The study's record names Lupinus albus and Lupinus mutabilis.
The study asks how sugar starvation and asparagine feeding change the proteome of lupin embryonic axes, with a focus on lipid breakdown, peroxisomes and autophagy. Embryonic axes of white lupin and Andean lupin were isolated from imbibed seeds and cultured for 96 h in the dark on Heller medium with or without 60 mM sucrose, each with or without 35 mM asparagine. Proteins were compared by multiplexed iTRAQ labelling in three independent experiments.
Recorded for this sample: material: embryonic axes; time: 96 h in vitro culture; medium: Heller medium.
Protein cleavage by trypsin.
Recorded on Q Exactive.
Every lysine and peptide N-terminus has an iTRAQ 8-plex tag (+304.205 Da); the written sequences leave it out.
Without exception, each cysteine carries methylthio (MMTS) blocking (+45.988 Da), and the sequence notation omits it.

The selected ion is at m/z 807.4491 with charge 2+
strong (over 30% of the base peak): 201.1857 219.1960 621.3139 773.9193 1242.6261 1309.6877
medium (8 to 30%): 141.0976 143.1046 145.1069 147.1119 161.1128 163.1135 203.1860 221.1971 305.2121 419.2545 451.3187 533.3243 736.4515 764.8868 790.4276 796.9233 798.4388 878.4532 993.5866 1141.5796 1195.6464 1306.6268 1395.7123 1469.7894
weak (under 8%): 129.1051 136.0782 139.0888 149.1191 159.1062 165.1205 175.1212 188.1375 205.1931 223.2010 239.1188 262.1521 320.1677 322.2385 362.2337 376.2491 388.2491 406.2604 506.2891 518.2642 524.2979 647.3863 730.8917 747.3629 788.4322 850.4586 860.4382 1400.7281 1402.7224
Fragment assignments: 451.3187 = y1; 736.4515 = y4; 993.5866 = y7; 1195.6464 = y9; 419.2545 = b1; 506.2891 = b2; 621.3139 = b3; 878.4532 = b6; 747.3629 = b5-H2O; 860.4382 = b6-H2O; 850.4586 = a6; 798.4388 = precursor-H2O++; 305.2121 = whole tag
Suggested sequence: NSN(+0.98)GSLPTSK - near certain
Theoretical neutral mass: 1612.8882 Da
Observed mass: 1612.884 Da
Order not shown by the fragments: G4-L6, P7-S9